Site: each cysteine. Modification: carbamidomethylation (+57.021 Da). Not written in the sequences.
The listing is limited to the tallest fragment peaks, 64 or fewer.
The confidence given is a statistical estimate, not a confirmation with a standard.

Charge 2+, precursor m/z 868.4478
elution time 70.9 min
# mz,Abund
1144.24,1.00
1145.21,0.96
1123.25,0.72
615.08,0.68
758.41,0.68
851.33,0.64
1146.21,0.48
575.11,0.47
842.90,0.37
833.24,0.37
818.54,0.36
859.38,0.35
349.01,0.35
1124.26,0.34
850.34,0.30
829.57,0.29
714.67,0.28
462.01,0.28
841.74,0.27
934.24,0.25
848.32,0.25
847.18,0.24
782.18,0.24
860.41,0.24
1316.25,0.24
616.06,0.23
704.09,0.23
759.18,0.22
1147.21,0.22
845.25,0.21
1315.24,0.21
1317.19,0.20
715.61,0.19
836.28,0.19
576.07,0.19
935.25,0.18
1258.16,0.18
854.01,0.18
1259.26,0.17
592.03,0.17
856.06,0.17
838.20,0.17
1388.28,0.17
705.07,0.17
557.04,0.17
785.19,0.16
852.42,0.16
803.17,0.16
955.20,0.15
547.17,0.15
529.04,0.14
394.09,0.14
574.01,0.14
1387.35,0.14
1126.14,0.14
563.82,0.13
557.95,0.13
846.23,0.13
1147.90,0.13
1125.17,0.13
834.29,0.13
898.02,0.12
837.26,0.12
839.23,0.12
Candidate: GYSLGNPLTEELLSSR (confidence 99%)
Mods: none | Molecular formula: C75H122N20O27 | Calculated monoisotopic mass: 1734.8788 Da | Precursor error: +1.3 ppm | Explained intensity: 31% | Bond coverage: 9 of 15 | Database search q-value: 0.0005 | Measured neutral mass: 1734.881 Da | Residues the ladder does not order: G1-Y2, L4-N6, P7-L8, S14-R16
Marked peaks:
1144.24	y10 or b11-NH3
758.41	y14++
575.11	y5
833.24	y7
859.38	parent-H2O++
349.01	y3
714.67	y13++
462.01	y4
934.24	y8
704.09	y6
576.07	y5 iso1
935.25	y8 iso1
592.03	b6
785.19	b8-NH3
574.01	b6-H2O
834.29	y7 iso1

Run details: The peptides result from digestion with trypsin. Frag. method: CID. Low-resolution MS/MS; allow 0.5 m/z on fragment masses.